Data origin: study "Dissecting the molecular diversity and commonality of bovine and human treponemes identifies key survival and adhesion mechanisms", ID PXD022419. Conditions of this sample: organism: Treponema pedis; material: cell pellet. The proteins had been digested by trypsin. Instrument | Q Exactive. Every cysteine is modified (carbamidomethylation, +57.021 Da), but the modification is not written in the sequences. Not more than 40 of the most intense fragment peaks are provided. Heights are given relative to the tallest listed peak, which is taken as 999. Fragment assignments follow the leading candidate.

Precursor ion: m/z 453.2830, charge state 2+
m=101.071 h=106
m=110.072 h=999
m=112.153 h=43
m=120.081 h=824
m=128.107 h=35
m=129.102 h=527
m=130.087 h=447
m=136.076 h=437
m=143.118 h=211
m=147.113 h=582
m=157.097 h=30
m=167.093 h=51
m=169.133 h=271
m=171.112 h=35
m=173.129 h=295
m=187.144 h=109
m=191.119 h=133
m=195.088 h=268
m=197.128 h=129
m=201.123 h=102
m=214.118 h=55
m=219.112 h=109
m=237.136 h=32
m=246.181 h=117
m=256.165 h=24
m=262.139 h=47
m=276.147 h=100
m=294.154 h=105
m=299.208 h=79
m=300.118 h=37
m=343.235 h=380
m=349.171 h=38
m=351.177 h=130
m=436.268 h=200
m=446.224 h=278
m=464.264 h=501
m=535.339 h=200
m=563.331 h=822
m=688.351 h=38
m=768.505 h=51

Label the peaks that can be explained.
147.113 y1; 246.181 y2; 343.235 y3; 768.505 y8; 195.088 b2; 294.154 b3; 351.177 b4; 464.264 b5; 563.331 b6; 129.102 y1-H2O; 130.087 y1-NH3; 276.147 b3-H2O; 167.093 a2; 436.268 a5; 535.339 a6; 143.118 int. GI-CO; 157.097 int. GV; 169.133 int. VP-CO; 171.112 int. GI; 197.128 int. VP; 214.118 int. GVG; 110.072 Imm-H

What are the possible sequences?
HGVGIVPVK
Est. probability: 0.99

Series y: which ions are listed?
y1, y2, y3 and y8.

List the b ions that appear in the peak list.
b2, b3, b4, b5 and b6.